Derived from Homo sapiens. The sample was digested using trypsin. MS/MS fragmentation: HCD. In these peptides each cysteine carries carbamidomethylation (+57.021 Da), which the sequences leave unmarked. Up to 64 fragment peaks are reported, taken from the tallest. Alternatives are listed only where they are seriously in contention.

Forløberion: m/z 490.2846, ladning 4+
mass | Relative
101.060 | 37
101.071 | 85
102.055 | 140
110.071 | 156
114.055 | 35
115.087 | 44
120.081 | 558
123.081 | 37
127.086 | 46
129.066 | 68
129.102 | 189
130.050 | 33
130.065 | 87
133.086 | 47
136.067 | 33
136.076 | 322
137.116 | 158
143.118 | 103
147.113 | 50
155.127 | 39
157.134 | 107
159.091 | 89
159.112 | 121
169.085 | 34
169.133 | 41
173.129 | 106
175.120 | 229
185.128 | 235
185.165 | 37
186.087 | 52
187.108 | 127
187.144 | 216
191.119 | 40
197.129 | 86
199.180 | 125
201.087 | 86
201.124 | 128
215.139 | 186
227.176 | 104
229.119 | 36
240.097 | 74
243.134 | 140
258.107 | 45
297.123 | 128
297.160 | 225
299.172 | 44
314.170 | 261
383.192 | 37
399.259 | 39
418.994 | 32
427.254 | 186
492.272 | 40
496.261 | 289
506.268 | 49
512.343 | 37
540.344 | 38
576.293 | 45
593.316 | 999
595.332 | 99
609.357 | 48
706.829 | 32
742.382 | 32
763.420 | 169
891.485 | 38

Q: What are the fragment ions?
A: y1+ +R at 175.120; y4+ +PSH at 496.261; y5+ +P at 593.316; y5++ at 297.160; y7+ +GL at 763.420; y8+ +Q at 891.485; b2+ +LA at 185.128; b3+ +E at 314.170; b4+ +L at 427.254; b5+ +L at 540.344; y5-NH3+ at 576.293; a2+ at 157.134; a4+ at 399.259; a5+ at 512.343; int(QGL) at 299.172; immonium Q at 101.071; immonium E at 102.055; immonium H at 110.071

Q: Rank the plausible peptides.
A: LAELLVSVLEQGLPPSHR (confidence 0.99)

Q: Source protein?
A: Chaperone Ric-8A (RIC8A, Q9NPQ8), residues 46 to 63.